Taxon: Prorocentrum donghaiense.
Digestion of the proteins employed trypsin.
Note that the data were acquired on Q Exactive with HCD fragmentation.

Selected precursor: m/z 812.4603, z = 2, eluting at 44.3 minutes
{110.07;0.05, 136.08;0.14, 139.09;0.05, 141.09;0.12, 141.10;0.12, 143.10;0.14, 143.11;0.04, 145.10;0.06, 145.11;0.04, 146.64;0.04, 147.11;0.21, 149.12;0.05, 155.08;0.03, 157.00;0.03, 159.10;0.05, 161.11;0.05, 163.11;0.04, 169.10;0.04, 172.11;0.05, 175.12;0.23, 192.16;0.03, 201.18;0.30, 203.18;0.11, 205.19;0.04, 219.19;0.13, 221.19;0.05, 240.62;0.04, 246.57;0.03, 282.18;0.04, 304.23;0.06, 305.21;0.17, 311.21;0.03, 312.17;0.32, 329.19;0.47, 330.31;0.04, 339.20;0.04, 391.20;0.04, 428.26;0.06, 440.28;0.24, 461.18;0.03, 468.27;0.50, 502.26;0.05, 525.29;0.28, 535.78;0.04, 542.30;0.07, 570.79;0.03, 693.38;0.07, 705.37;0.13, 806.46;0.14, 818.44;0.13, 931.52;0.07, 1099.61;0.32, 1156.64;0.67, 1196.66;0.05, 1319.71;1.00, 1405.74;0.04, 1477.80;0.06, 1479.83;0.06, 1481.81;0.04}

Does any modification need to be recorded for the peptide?
Yes, modified as follows: an iTRAQ 8-plex tag on the N-terminus.

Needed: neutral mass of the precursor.
Computed: 1622.906 Da. Method: (m/z − 1.00728) × 2.

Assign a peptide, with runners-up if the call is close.
(itraq8)-YGPAIIYNVPGR, 99%

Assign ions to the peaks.
- 136.08: Y immonium
- 141.10: internal PA-CO
- 155.08: internal GP
- 169.10: internal PA
- 175.12: y1
- 282.18: internal PAI
- 312.17: y3-NH3
- 329.19: y3
- 428.26: y4
- 440.28: a1
- 468.27: b1
- 525.29: b2
- 542.30: y5
- 693.38: b4
- 705.37: y6
- 806.46: b5
- 818.44: y7
- 931.52: y8
- 1099.61: y10
- 1156.64: y11
- 1196.66: b8

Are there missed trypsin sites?
There are none.

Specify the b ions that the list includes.
b1, b2, b4, b5 and b8.

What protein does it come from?
4-hydroxy-tetrahydrodipicolinate synthase (PCOR1329_LOCUS44840, A0ABN9U3T9, Prorocentrum cordatum), residues 29 to 40.

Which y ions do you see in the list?
y1, y3, y4, y5, y6, y7, y8, y10 and y11.